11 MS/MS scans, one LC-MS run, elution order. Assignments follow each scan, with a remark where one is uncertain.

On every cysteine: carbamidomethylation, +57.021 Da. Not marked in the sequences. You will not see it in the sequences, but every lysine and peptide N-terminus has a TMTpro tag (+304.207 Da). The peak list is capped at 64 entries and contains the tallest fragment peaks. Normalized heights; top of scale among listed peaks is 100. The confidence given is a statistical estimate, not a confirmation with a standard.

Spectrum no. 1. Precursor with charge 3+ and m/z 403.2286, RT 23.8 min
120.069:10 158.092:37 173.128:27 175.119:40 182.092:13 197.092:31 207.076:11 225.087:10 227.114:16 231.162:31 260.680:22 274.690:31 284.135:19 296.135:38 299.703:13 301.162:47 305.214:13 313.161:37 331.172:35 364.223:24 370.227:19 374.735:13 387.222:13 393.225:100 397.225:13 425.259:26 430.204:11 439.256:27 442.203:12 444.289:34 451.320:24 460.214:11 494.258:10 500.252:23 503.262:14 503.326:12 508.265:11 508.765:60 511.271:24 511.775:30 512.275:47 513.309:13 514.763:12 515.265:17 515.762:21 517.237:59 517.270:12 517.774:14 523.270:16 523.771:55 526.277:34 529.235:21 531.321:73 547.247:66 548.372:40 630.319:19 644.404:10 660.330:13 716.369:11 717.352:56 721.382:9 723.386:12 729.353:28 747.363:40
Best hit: RSISESS[Dehydrated]R
Estimated probability: 80%
Alternatives: RSISES[Dehydrated]SR (10%)
The site of the modification is ambiguous.
Peak labels (top candidate):
y_1-17 158.092
y_1 175.119
y_2-17 227.114
b_1(2+) 231.162
tag ion 305.214
y_3-18 313.161
y_3 331.172
b_4(2+) 374.735
prec-18(3+) 397.225
b_5(2+) 439.256
y_4-18 442.203
y_4 460.214
b_7-17(2+) 508.765
y_5-18 529.235
b_2-17 531.321
y_5 547.247
b_3-17 644.404
y_6 660.330
y_7-18 729.353
y_7 747.363

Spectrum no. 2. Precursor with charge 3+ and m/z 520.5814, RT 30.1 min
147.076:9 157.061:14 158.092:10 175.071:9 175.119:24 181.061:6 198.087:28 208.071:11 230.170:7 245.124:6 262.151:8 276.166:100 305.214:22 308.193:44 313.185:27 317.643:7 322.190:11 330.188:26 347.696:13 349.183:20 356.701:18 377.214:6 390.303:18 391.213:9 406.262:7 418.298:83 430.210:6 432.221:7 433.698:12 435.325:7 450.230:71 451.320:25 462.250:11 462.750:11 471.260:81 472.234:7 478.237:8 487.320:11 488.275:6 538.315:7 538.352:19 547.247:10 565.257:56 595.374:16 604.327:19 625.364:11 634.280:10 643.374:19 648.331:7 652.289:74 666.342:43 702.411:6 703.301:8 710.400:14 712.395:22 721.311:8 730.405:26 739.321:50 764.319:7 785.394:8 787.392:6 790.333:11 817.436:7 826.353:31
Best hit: unknown

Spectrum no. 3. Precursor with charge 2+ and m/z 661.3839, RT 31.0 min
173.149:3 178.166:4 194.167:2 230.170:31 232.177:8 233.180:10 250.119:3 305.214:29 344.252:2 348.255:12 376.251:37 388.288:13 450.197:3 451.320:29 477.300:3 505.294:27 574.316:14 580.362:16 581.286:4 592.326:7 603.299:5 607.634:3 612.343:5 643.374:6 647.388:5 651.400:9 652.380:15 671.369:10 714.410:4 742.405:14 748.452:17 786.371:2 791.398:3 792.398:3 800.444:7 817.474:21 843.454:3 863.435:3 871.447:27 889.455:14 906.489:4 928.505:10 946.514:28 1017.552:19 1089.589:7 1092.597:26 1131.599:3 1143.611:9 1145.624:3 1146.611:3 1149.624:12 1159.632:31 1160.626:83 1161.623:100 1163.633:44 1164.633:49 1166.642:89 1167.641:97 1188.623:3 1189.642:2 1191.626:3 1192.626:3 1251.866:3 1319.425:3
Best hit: AES[Dehydrated]PAEK
Estimated probability: 90%
Peak labels:
tag ion 305.214
a_1 348.255
b_1 376.251
y_1 451.320
a_2 477.300
b_2 505.294
b_3 574.316
y_2 580.362
a_4 643.374
y_3 651.400
prec-18(2+) 652.380
b_4 671.369
a_5 714.410
b_5 742.405
y_4 748.452
y_5-17 800.444
y_5 817.474
a_6 843.454
b_6 871.447
y_6-18 928.505
y_6 946.514

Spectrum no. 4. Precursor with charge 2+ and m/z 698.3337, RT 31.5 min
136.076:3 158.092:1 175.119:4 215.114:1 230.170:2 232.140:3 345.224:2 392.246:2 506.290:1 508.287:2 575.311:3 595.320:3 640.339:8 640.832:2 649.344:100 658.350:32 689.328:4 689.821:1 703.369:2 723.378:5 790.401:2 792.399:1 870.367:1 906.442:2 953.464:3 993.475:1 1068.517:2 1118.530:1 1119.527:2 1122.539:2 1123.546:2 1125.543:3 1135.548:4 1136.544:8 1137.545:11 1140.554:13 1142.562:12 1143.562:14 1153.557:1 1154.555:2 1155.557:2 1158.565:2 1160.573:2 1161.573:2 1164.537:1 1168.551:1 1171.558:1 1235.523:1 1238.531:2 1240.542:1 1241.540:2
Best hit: SNS[Phospho]QSYIGR
Estimated probability: 95%
Peak labels:
imm. Y 136.076
y_1-17 158.092
y_1 175.119
y_2-17 215.114
y_2 232.140
y_3 345.224
b_1 392.246
b_2 506.290
y_4 508.287
b_3-98 575.311
y_5 595.320
prec-98(2+) 649.344
prec-18(2+) 689.328
prec-17(2+) 689.821
b_4-98 703.369
y_6 723.378
b_5-98 790.401
y_7-98 792.399
b_5-18 870.367
y_8-98 906.442
b_6-98 953.464

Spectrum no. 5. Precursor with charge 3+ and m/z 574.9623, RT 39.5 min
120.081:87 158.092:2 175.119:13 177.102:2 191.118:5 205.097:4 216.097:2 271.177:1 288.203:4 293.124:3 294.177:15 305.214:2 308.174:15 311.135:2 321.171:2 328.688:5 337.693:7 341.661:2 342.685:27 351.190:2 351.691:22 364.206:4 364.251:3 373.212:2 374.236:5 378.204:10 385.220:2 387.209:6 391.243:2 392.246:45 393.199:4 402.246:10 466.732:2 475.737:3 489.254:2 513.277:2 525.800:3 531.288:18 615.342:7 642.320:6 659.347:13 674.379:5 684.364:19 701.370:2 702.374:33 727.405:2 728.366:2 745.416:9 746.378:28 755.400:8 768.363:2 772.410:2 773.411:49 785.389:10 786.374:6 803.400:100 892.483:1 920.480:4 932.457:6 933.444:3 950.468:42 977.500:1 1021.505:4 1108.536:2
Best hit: SPS[Dehydrated]GSAFGSQENLR
Estimated probability: 80%
Peak labels:
imm. F 120.081
y_1-17 158.092
y_1 175.119
internal FG-28 177.102
internal FG 205.097
internal SQ 216.097
y_2-17 271.177
y_2 288.203
tag ion 305.214
internal PS[Dehydrated]GS 311.135
y_5-18(2+) 321.171
a_1 364.251
y_3-17 385.220
b_1 392.246
y_7-18(2+) 393.199
y_3 402.246
y_8-18(2+) 466.732
y_8(2+) 475.737
y_4-18 513.277
y_4 531.288
b_4 615.342
y_5-17 642.320
y_5 659.347
a_5 674.379
b_5-18 684.364
b_5 702.374
y_6-18 728.366
a_6 745.416
y_6 746.378
b_6-18 755.400
b_6 773.411
y_7-18 785.389
y_7-17 786.374
y_7 803.400
a_7 892.483
b_7 920.480
y_8-18 932.457
y_8-17 933.444
y_8 950.468
b_8 977.500
y_9 1021.505
y_10 1108.536

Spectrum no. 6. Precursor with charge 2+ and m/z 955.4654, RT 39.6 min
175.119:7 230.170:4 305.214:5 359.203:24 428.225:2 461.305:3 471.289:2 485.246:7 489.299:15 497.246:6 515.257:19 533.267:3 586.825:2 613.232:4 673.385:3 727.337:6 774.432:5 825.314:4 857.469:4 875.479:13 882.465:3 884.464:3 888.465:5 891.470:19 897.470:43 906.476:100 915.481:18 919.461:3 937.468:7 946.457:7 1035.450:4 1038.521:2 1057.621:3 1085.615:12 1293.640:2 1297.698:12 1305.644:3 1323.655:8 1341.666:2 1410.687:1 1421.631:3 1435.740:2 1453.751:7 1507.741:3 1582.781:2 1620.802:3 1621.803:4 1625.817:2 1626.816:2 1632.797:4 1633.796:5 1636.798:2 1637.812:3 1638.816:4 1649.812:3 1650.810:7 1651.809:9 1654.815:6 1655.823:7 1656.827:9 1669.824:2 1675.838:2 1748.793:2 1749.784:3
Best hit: PSPSTTPLPDSS[Phospho]PSR
Estimated probability: 95%
Peak labels:
y_1 175.119
tag ion 305.214
y_3 359.203
y_4-98 428.225
a_2 461.305
b_2-18 471.289
b_2 489.299
y_5-98 515.257
y_5 613.232
b_4 673.385
y_7-98 727.337
b_5 774.432
y_7 825.314
b_6-18 857.469
b_6 875.479
prec-98(2+) 906.476
y_9-98 937.468
prec-18(2+) 946.457
y_9 1035.450
y_10-98 1038.521
a_8 1057.621
b_8 1085.615
b_10 1297.698
y_13-98 1323.655
y_14-98 1410.687
y_13 1421.631
b_12-98 1453.751

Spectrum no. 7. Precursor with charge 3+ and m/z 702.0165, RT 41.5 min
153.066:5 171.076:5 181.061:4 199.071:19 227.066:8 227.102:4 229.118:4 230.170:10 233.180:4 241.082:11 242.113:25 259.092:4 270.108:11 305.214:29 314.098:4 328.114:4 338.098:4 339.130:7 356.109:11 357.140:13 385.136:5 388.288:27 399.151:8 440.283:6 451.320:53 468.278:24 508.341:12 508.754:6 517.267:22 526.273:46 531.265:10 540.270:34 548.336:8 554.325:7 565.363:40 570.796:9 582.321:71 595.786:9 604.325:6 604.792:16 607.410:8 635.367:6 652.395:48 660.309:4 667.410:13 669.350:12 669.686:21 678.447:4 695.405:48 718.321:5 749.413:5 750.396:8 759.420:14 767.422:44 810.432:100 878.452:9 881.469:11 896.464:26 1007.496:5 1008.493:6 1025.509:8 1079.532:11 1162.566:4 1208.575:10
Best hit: YNLDAS[Dehydrated]EEEDSNK
Estimated probability: 85%
Peak labels:
internal S[Dehydrated]E-28 171.076
internal S[Dehydrated]E-18 181.061
internal S[Dehydrated]E 199.071
internal LD 229.118
internal EE-18 241.082
internal EE 259.092
internal AS[Dehydrated]E 270.108
tag ion 305.214
internal S[Dehydrated]EE 328.114
internal DAS[Dehydrated]E 385.136
internal AS[Dehydrated]EE 399.151
a_1 440.283
y_1 451.320
b_1 468.278
y_2-17 548.336
a_2 554.325
y_2 565.363
b_2 582.321
y_3-17 635.367
y_3 652.395
a_3 667.410
b_3 695.405
y_4-18 749.413
y_4-17 750.396
y_4 767.422
b_4 810.432
y_5-18 878.452
b_5 881.469
y_5 896.464
y_6-18 1007.496
y_6-18 M+1 1008.493
y_6 1025.509
b_7 1079.532
b_8 1208.575

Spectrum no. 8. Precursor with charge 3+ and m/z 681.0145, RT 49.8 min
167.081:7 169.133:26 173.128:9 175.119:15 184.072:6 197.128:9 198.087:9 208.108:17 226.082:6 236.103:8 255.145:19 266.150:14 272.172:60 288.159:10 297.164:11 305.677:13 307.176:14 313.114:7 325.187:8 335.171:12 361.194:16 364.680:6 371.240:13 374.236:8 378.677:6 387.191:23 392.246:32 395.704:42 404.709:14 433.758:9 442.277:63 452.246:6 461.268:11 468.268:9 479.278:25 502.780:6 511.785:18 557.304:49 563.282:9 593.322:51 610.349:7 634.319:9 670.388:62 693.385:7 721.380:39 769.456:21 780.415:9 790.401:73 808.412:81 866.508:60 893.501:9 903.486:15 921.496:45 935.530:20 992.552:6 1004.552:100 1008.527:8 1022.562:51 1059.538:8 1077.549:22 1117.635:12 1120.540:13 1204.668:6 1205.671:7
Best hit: SSNQSISS[Phospho]PVLDAVPR
Estimated probability: 99%
Peak labels:
internal PV-28 169.133
y_1 175.119
internal PV 197.128
y_2-17 255.145
y_2 272.172
y_3 371.240
b_1 392.246
y_8(2+) 433.758
y_4 442.277
b_2-18 461.268
y_9-98(2+) 468.268
b_2 479.278
y_10-98(2+) 511.785
y_5 557.304
b_3 593.322
y_6 670.388
a_4 693.385
b_4 721.380
y_7 769.456
a_5 780.415
b_5-18 790.401
b_5 808.412
y_8 866.508
a_6 893.501
b_6-18 903.486
b_6 921.496
y_9-98 935.530
b_7 1008.527
y_10-98 1022.562
b_8-98 1077.549
y_10 1120.540

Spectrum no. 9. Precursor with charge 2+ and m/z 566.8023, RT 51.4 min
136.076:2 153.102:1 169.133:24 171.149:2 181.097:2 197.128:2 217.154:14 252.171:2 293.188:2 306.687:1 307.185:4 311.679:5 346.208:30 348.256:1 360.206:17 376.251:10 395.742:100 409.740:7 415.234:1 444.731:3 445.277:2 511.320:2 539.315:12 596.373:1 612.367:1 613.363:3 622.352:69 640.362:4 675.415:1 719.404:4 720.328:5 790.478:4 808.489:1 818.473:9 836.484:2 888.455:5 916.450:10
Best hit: AYT[Phospho]PVVV
Estimated probability: 99%
Peak labels:
imm. Y 136.076
y_2 217.154
a_1 348.256
b_1 376.251
a_2 511.320
b_2 539.315
b_3-98 622.352
b_4-98 719.404
b_3 720.328
b_5-98 818.473
a_5 888.455
b_5 916.450

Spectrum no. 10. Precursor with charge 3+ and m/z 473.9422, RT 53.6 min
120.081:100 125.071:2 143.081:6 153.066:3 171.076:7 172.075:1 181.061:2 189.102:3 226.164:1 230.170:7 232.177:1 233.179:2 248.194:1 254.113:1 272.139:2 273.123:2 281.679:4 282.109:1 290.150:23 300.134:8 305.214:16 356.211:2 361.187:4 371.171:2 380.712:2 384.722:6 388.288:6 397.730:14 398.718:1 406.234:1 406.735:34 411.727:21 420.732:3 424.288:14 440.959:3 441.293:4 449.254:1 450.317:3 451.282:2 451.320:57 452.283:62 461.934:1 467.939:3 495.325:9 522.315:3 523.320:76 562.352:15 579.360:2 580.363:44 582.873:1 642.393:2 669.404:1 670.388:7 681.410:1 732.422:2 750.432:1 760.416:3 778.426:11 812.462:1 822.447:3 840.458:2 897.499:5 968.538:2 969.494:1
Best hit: FAFS[Dehydrated]TEK
Estimated probability: 90%
Peak labels:
imm. F 120.081
internal S[Dehydrated]T-28 143.081
internal S[Dehydrated]T-18 153.066
internal S[Dehydrated]T 171.076
y_1(2+) 226.164
y_2-18(2+) 281.679
tag ion 305.214
a_1 424.288
y_5(2+) 449.254
y_1 451.320
b_1 452.283
prec-18(3+) 467.939
a_2 495.325
b_2 523.320
y_2-18 562.352
y_2 580.363
a_3 642.393
b_3 670.388
y_3 681.410
y_4-18 732.422
y_4 750.432
a_5 812.462
b_5-18 822.447
b_5 840.458
y_5 897.499
y_6 968.538
b_6 969.494

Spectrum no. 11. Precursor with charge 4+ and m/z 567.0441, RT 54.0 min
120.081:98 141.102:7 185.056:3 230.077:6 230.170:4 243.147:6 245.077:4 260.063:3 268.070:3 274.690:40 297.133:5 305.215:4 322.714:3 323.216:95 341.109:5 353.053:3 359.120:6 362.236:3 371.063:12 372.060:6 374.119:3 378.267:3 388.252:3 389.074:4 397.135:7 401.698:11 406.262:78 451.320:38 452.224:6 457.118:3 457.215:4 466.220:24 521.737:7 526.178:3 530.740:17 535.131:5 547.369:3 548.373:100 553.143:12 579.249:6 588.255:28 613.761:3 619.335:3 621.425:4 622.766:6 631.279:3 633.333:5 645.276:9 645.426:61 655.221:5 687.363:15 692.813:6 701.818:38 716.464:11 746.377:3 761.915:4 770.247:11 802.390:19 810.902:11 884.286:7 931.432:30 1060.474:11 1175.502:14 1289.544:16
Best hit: TPS[Dehydrated]DDEEDNLFAPPK
Estimated probability: 75%
Alternatives: TPSD[Dehydrated]DEEDNLFAPPK (5%)
The site of the modification is ambiguous.
Peak labels (top candidate):
imm. F 120.081
internal S[Dehydrated]D 185.056
internal DN 230.077
internal DE 245.077
y_2(2+) 274.690
tag ion 305.215
y_3(2+) 323.216
internal EDN-18 341.109
internal EDN 359.120
internal DEE 374.119
a_1 378.267
internal PS[Dehydrated]DD 397.135
b_1 406.262
y_1 451.320
internal PS[Dehydrated]DDE 526.178
y_2 548.373
y_3 645.426
internal PS[Dehydrated]DDEE 655.221
b_4 687.363
y_4 716.464
b_5 802.390
b_6 931.432
b_7 1060.474
b_8 1175.502
b_9 1289.544

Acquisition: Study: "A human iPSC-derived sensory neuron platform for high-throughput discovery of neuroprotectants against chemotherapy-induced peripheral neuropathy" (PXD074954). The specimen is from Homo sapiens. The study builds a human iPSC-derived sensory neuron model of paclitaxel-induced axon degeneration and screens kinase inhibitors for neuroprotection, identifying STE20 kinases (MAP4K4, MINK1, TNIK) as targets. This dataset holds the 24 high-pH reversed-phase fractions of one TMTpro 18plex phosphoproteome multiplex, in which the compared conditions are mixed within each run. The sample: run type: fraction series; extract: Fe-NTA phosphopeptide enrichment; fraction: 11. The digest was prepared with trypsin. The mass spectrometer used was Orbitrap Ascend, with HCD as the fragmentation method.